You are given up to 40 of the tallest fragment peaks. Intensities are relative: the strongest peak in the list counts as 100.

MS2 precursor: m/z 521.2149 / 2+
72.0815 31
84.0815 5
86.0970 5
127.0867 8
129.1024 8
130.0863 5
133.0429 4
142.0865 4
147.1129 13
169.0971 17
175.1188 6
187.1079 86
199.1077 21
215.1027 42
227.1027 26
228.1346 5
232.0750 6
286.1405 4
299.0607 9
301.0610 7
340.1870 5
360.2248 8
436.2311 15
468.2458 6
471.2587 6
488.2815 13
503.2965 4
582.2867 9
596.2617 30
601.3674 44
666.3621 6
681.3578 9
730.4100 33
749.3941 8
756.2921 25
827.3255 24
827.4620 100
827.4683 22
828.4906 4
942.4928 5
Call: DVAC[Carbamidomethyl]C[Carbamidomethyl]GGFR 0.99
Modifications: carbamidomethylation on C4 and carbamidomethylation on C5
Calculated mass: 1040.4168 Da
Precursor mass error: -1.5 ppm
Explained intensity: 39%
Bond coverage: 5 of 8
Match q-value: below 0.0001
Observed mass: 1040.415 Da
Fragment ions: y1 175.1188, y4 436.2311, y5 596.2617, y6 756.2921, y7 827.3255, b2 215.1027, b3 286.1405, a2 187.1079, imm V 72.0815, imm C(cam) 133.0429

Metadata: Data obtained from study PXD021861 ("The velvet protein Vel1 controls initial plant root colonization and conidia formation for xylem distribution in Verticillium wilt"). The sample was sourced from Verticillium dahliae JR2. The digesting enzyme was trypsin. Instrument used: Q Exactive HF. Where isotope peaks gave a fragment's charge, it was converted to its singly charged m/z.